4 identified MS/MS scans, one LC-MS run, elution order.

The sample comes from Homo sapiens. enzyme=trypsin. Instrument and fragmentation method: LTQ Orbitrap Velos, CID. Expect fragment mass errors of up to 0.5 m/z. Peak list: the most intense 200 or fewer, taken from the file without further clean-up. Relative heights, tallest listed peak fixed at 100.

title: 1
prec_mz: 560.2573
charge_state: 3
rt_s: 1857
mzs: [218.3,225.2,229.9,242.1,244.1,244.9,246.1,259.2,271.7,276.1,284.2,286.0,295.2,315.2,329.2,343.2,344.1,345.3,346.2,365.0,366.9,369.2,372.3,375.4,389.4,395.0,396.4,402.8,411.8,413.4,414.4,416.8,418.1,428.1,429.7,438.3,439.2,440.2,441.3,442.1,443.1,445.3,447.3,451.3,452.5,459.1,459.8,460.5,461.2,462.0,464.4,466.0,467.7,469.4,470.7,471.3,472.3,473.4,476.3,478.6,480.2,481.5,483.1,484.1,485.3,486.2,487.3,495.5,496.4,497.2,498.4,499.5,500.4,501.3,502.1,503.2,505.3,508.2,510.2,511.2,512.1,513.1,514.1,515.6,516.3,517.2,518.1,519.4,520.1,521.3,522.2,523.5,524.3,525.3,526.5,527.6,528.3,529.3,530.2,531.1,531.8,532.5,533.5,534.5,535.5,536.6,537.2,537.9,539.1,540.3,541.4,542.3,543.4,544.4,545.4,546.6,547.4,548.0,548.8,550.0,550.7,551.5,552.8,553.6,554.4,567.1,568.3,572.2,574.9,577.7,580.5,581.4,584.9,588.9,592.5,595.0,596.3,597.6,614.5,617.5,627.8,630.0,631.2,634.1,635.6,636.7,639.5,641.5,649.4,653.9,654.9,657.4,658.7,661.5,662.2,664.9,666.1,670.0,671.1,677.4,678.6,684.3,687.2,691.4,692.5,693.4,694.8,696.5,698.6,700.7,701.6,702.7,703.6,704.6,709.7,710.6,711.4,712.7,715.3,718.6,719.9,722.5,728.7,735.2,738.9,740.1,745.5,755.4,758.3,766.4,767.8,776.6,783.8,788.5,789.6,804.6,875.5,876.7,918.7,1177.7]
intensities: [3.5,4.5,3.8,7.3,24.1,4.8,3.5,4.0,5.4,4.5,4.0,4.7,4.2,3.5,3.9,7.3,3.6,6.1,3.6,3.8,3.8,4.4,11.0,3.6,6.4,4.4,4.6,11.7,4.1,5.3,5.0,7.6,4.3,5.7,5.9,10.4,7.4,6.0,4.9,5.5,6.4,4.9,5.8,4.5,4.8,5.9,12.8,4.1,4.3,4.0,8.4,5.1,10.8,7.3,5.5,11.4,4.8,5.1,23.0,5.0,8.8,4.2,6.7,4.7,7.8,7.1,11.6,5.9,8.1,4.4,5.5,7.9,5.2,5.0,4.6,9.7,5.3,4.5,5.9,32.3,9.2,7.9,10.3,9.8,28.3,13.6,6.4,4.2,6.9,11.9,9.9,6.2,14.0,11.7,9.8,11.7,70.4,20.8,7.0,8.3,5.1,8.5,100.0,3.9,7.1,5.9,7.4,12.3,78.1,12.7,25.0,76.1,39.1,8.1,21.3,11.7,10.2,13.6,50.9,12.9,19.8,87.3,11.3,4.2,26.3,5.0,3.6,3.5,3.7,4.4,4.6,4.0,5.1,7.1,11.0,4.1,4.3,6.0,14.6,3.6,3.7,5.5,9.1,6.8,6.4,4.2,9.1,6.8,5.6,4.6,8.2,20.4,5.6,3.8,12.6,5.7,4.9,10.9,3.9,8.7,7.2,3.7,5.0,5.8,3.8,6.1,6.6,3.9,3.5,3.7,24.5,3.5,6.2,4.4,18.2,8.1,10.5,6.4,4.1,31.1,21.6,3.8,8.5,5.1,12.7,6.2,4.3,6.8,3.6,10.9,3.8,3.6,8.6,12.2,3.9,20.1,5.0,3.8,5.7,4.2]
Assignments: 244.1 y_2 +PK; 471.3 y_4 +NL; 528.3 y_5 +G; 657.4 y_6 +E; 804.6 y_7 +M(+15.99); 402.8 y_7++; 476.3 y_8++ +M(+15.99); 533.5 y_9++ +N; 654.9 y_11++ +NE; 242.1 b_2 +LK; 485.3 b_4 +EN; 614.5 b_5 +E; 875.5 b_7 +NM(+15.99); 438.3 b_7++; 718.6 b_12++; 711.4 b_6-NH3; 511.2 y_5-NH3 or b_8++; 554.4 p-H2O+++; 472.3 y_4 13C; 529.3 y_5 13C
Proposed peptide: LKENENM(+15.99)M(+15.99)EGNLPK, fairly confident
Mods: oxidation on M7 and oxidation on M8
Elemental formula: C68H115N19O26S2

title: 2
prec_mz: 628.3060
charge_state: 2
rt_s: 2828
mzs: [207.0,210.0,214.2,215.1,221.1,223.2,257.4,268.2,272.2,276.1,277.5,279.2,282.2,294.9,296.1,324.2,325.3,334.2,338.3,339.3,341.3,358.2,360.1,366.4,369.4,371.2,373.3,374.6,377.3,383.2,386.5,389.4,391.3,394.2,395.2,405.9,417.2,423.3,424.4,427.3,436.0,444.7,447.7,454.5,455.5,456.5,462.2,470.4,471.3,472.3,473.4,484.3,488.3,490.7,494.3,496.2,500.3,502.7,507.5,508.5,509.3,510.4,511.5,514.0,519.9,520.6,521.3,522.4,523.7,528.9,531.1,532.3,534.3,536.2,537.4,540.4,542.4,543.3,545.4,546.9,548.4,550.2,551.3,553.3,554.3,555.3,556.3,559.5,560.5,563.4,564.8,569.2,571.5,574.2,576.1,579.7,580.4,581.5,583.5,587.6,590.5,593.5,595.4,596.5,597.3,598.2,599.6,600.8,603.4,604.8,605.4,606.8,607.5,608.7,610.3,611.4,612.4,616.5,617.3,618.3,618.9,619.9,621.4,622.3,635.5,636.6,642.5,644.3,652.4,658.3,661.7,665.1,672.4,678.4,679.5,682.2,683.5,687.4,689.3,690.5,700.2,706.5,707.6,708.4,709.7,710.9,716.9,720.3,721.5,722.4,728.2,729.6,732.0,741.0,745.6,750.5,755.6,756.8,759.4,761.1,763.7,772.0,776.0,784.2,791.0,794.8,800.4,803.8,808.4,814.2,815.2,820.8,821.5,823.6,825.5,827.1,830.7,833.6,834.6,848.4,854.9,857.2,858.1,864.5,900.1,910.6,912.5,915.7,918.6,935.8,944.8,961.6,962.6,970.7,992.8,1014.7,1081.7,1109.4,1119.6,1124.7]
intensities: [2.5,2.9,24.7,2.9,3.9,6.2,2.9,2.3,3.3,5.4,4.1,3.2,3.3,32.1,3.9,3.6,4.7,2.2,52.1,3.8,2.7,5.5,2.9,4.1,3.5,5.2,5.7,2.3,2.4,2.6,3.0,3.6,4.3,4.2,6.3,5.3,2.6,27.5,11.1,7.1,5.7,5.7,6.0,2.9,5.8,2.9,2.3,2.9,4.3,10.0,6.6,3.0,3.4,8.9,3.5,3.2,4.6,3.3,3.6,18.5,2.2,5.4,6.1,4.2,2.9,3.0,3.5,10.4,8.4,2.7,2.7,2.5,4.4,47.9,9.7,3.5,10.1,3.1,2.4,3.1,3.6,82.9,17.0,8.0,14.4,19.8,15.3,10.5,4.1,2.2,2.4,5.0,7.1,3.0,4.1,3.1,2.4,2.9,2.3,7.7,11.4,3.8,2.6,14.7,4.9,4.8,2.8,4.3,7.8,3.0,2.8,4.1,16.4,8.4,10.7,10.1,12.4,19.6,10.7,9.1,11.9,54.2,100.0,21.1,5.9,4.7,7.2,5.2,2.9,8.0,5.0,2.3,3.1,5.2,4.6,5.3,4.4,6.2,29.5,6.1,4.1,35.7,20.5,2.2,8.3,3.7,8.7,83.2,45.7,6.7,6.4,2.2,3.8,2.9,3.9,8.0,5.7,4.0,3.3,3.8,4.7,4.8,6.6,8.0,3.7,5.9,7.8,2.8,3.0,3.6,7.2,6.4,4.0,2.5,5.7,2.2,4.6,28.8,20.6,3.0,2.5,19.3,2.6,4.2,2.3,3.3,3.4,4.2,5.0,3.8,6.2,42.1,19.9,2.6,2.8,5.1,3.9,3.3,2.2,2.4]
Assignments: 338.3 y_2 +YR; 550.2 y_4 +PD; 621.4 y_5 +A; 720.3 y_6 +V; 833.6 y_7 +I; 961.6 y_8 +Q; 294.9 b_2 +FM(+15.99); 423.3 b_3 +Q; 536.2 b_4 +I; 706.5 b_6 +VA; 689.3 b_6-NH3; 508.5 a_4; 424.4 b_3 13C; 537.4 b_4 13C; 551.3 y_4 13C; 622.3 y_5 13C; 690.5 b_6-NH3 13C; 707.6 b_6 13C; 721.5 y_6 13C; 962.6 y_8 13C
Proposed peptide: FM(+15.99)QIVAPDYR, confident
Mods: oxidation on M2
Elemental formula: C57H86N14O16S

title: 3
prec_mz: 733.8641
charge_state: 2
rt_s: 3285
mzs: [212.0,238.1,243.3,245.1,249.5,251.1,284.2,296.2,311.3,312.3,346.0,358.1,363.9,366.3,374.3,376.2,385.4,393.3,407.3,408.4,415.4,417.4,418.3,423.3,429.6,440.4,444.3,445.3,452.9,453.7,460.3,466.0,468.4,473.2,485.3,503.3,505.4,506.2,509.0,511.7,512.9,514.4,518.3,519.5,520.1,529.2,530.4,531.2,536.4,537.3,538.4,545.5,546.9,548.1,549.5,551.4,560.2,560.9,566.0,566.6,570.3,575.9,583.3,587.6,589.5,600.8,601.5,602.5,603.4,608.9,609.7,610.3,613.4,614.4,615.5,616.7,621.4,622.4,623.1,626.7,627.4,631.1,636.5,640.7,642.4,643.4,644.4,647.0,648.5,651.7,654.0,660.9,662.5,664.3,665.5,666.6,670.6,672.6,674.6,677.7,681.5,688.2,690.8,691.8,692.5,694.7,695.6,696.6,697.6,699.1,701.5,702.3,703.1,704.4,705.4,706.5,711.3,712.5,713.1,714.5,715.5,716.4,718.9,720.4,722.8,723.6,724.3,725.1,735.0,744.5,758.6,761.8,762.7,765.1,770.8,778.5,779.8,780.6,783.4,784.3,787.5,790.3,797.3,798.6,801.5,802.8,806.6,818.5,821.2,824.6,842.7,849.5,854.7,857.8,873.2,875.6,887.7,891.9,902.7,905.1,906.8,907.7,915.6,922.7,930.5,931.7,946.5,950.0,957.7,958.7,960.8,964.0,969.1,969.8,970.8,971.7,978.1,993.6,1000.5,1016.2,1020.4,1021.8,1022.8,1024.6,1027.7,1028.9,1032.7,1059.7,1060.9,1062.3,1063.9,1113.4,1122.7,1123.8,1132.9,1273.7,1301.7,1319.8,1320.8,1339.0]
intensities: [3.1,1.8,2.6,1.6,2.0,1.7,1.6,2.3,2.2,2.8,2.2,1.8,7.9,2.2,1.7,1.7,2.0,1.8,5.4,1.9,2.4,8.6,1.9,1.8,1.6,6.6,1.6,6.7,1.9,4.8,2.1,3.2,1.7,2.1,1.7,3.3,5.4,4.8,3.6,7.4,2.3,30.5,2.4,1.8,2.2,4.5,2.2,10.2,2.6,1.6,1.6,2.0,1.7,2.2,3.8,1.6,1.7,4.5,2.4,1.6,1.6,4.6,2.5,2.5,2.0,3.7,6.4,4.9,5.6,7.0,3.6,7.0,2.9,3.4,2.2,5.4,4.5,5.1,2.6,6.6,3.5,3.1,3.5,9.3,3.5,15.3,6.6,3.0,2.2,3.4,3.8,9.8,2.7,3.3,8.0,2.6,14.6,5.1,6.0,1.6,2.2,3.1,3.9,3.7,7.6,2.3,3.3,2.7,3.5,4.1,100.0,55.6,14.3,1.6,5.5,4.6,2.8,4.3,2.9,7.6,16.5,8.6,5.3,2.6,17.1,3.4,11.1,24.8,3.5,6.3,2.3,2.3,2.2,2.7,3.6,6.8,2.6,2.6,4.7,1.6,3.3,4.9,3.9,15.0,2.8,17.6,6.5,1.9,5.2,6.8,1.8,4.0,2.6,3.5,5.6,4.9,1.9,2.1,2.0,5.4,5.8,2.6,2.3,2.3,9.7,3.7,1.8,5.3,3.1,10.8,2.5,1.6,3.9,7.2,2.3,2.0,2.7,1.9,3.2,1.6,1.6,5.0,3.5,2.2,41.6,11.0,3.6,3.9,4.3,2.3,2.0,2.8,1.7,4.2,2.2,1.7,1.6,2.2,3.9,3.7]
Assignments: 445.3 y_4; 643.4 y_6 +PT; 744.5 y_7 +T; 930.5 y_8 +W; 1027.7 y_9 +P; 514.4 y_9++; 1320.8 b_12; 520.1 b_5-NH3; 705.4 b_6-H2O; 725.1 p-H2O++; 644.4 y_6 13C; 931.7 y_8 13C
Proposed peptide: (-17.03)-QQAEPWTPTANLK, fairly confident
Mods: cyclisation to pyroglutamate on the N-terminus
Elemental formula: C66H99N17O21

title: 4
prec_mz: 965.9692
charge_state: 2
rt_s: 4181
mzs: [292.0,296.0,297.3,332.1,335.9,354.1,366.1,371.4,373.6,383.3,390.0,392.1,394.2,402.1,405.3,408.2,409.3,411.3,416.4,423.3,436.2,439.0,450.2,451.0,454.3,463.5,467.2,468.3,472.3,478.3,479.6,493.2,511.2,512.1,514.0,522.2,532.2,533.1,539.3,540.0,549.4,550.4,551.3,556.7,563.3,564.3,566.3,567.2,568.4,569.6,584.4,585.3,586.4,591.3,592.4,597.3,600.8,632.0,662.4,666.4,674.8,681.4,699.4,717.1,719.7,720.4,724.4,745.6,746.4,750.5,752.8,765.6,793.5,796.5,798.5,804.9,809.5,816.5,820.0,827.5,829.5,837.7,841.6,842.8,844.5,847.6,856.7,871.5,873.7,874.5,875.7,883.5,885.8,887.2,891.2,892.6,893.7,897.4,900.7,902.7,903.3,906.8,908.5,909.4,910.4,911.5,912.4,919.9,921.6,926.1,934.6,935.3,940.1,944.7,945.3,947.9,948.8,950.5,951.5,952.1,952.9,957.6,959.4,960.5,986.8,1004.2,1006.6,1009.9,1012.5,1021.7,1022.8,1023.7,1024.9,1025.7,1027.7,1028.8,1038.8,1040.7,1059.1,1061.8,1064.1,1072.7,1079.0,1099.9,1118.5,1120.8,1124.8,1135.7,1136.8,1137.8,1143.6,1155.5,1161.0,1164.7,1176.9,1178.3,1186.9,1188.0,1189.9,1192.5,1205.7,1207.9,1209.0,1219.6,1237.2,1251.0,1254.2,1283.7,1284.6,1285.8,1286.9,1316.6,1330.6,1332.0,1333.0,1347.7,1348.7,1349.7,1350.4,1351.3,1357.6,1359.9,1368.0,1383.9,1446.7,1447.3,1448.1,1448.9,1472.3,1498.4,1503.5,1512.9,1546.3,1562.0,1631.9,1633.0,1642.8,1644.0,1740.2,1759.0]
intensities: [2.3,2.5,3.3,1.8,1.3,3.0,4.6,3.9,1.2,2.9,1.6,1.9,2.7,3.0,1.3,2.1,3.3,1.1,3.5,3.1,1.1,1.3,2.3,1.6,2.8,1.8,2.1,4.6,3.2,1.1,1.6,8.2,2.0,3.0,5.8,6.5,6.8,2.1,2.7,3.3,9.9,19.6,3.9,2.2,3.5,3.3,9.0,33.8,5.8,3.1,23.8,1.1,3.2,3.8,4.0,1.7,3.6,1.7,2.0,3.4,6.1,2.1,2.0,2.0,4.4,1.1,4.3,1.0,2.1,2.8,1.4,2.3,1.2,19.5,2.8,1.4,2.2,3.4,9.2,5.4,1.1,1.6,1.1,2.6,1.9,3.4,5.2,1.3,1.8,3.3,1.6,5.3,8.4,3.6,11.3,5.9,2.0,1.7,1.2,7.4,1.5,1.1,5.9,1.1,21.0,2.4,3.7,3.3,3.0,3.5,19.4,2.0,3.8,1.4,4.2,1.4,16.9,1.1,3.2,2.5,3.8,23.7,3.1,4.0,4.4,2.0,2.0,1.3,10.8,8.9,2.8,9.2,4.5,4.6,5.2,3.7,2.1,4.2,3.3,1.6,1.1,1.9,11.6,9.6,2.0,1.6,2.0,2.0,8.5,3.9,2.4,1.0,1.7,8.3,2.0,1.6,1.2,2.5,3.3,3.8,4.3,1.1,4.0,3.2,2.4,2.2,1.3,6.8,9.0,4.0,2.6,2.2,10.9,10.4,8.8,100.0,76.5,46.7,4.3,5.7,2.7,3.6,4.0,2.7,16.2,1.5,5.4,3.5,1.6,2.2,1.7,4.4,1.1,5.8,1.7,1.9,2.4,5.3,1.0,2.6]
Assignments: 796.5 y_6; 910.4 y_7 +N; 1023.7 y_8 +L; 1136.8 y_9 +L; 1347.7 y_11 +PN; 1446.7 y_12 +V; 584.4 b_7; 681.4 b_8 +P; 908.5 b_10 +NL; 1021.7 b_11 +L; 1135.7 b_12 +N; 1330.6 y_11-NH3; 467.2 b_6-H2O; 468.3 b_6-NH3; 566.3 b_7-H2O; 567.2 b_7-NH3; 1219.6 b_13-NH3; 585.3 b_7 13C; 909.4 b_10 13C; 911.5 y_7 13C; 1022.8 b_11 13C; 1024.9 y_8 13C; 1137.8 y_9 13C; 1348.7 y_11 13C
Proposed peptide: GGGQANVPNLLNTMM(+15.99)ELR, fairly confident; GGGQANVPNLLNTM(+15.99)MELR, doubtful
The doubt is over which residue is modified.
Mods: oxidation on M15
Elemental formula: C79H135N25O27S2